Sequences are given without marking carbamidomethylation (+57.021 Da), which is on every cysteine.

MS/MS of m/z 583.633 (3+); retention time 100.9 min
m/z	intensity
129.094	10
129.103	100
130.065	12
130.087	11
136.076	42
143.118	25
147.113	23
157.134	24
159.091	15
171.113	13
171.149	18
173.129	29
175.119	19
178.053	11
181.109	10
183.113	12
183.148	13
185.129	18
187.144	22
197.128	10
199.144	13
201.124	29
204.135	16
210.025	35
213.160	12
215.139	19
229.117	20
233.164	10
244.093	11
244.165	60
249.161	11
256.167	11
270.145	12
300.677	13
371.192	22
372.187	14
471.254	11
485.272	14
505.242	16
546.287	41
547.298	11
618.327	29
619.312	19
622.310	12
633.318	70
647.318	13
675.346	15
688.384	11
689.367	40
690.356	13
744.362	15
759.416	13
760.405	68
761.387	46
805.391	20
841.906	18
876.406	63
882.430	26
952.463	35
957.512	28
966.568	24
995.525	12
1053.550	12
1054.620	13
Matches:
1) N[Deamidated]GKGFIAALDQSGGSTPK [95%]
Modifications: deamidation on N1 | Molecular formula: C75H121N21O27 | Calculated mass: 1747.8741 Da | Bonds covered: 10 of 17 | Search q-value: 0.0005 | From protein: Fructose-bisphosphate aldolase class 1 (fda, P67472) | Taxon: Staphylococcus aureus | Neutral mass: 1747.877 Da
Peaks accounted for:
* 129.10 = y(1)-H2O
* 633.32 = y(7)
* 760.41 = b(8)
* 876.41 = y(9)
* 244.17 = y(2)
* 761.39 = y(8)
* 546.29 = y(6)
* 689.37 = b(7)
* 618.33 = b(6)
* 147.11 = y(1)
* 371.19 = int AALD
* 505.24 = b(5)
* 744.36 = y(8)-NH3
* 372.19 = b(8)-NH3 2+
* 622.31 = b(13)-NH3 2+
* 471.25 = y(5)-H2O
* 256.17 = int IAA
* 130.09 = y(1)-NH3

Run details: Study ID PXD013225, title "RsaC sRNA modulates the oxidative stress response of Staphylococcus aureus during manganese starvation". The sample was taken from Staphylococcus aureus. Experimental condition: material: cytoplasmic proteins; method: label-free nanoLC-MS/MS. Protease used: trypsin.